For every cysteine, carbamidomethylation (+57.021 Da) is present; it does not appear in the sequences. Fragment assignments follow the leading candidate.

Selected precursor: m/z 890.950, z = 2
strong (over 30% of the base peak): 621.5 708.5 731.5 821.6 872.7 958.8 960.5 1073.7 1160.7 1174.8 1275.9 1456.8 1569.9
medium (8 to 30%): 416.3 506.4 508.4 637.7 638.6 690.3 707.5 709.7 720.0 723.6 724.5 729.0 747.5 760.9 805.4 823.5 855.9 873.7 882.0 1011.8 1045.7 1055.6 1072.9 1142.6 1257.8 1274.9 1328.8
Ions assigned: 621.5 [y7], 708.5 [y8], 821.6 [y9], 958.8 [y10], 1174.8 [y12], 1275.9 [y13], 638.6 [y13++], 731.5 [y15++], 506.4 [b5], 823.5 [b8], 960.5 [b9], 1160.7 [b11], 1328.8 [b13], 1456.8 [b15], 729.0 [b15++], 1569.9 [b16], 690.3 [b7-H2O], 805.4 [b8-H2O], 1055.6 [b10-H2O], 1142.6 [b11-H2O], 1045.7 [a10], 1073.7 [y11 or b10], 1257.8 [b12 or y13-H2O], 882.0 [prec-H2O++], 709.7 [y8 isotope]
Best candidate: FGDSVTTDHISPAGAIGK(+8) 0.99
Modified residues: a heavy SILAC label on K18
Elemental formula: C71[13C]6H121N19[15N]2O27
Theoretical neutral mass: 1779.8883 Da
Intensity explained: 79%
Source protein: Aconitate hydratase A (acnA, P63433)
Protein positions: 677-694
Neutral mass: 1779.885 Da
Order taken from the database: F1-D3, S4-V5, T7-D8, P12-A13, G14-A15, G17-K18

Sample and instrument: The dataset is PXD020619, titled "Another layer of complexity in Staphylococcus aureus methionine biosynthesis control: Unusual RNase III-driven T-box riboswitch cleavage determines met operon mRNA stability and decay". Derived from Staphylococcus aureus subsp. aureus str. Newman. The enzyme used for digestion was trypsin. Peptides were fragmented with CID. Low-resolution MS/MS; allow 0.5 m/z on fragment masses.